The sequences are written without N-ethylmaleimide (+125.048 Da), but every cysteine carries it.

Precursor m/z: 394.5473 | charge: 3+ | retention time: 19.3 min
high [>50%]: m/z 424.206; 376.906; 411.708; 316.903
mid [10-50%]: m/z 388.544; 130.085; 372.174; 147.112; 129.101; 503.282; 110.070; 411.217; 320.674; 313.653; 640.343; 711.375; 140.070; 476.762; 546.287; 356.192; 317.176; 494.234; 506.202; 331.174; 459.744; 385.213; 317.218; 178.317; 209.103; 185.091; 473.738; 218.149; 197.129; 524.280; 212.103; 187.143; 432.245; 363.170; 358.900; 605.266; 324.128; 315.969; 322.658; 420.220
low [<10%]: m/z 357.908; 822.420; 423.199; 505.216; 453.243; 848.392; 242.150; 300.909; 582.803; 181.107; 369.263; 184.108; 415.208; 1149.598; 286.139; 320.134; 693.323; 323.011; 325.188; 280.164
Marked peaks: 110.070 is immonium H | 129.101 is y(1)-H2O | 130.085 is y(1)-NH3 | 147.112 is y(1) | 181.107 is AH-CO internal | 209.103 is AH internal | 212.103 is b(2)-H2O | 218.149 is y(2) | 242.150 is LQ internal | 286.139 is ADV internal | 317.218 is y(3) | 320.674 is y(6)(2+) | 324.128 is HAD internal | 325.188 is b(3)-H2O | 331.174 is b(6)-H2O(2+) | 356.192 is y(7)(2+) | 388.544 is precursor-H2O(3+) | 411.217 is y(8)-H2O(2+) | 411.708 is y(8)-NH3(2+) | 420.220 is y(8)(2+) | 423.199 is HADV internal | 424.206 is b(8)-H2O(2+) | 432.245 is y(4) | 453.243 is b(4)-H2O | 473.738 is b(9)-H2O(2+) | 476.762 is y(9)(2+) | 503.282 is y(5) | 524.280 is b(5)-H2O | 640.343 is y(6) | 711.375 is y(7) | 848.392 is b(8)-NH3
Possible peptides:
1. QTLQAHADVAK	99%
Modifications: none
Calculated monoisotopic mass: 1180.6200 Da
Intensity explained: 57%
Measured neutral mass: 1180.620 Da
Order not shown by the fragments: Q1-T2

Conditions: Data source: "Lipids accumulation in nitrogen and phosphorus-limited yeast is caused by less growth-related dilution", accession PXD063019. Species in the dataset: Yarrowia lipolytica and Rhodotorula toruloides. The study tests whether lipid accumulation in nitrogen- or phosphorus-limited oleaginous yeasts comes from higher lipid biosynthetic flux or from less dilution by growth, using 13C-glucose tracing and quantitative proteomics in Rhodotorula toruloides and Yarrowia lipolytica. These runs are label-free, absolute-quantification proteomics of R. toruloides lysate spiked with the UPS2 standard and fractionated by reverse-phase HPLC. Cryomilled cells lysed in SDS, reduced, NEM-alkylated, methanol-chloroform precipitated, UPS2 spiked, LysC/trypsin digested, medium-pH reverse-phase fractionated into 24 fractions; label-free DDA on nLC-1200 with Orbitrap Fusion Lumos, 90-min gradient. Sample details: strain: IFO0880; material: cells; method: label-free data-dependent acquisition, Orbitrap Fusion Lumos. Proteolysis: trypsin. Fragmented using HCD.